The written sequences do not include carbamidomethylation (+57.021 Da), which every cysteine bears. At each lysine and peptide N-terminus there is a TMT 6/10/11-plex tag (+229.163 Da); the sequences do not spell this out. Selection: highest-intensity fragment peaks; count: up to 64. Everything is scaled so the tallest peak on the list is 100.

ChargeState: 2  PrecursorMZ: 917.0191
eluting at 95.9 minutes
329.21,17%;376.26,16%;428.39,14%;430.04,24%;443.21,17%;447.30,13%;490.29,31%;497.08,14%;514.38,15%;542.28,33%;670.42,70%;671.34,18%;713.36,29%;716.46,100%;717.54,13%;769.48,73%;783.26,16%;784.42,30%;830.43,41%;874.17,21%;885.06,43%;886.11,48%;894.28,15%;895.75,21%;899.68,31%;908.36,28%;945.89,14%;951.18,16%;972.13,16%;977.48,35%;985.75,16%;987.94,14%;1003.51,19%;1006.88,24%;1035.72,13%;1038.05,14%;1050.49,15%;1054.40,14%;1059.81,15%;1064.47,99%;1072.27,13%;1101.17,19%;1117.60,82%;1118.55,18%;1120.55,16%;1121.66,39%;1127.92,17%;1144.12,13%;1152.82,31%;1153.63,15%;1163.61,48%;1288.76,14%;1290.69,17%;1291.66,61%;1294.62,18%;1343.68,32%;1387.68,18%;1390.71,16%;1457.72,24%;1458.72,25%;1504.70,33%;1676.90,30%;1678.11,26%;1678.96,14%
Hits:
  VNVQVSFNPENK, 0.99
Modifications: only the fixed ones
Calculated mass: 1832.0198 Da
Matched intensity: 53%
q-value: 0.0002
Order not shown by the fragments: P9-E10
Fragment matches: 716.46 y4 | 1064.47 y7 | 1117.60 b8 | 769.48 b5 | 670.42 b4 | 1291.66 y9 | 1163.61 y8 | 830.43 y5 | 977.48 y6 | 1504.70 y11 | 542.28 b3 | 1343.68 b10 | 490.29 y2 | 1458.72 b11 isotope | 1457.72 b11 | 1003.51 b7 | 671.34 b4 isotope | 1118.55 b8 isotope | 443.21 b2 | 329.21 b1 | 376.26 y1 | 1390.71 y10 | 514.38 a3 | 717.54 y4 isotope

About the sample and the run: Derived from Homo sapiens. For digestion, trypsin was used. Acquisition details: instrument Orbitrap Fusion, fragmentation CID. Low-resolution MS/MS; allow 0.5 m/z on fragment masses.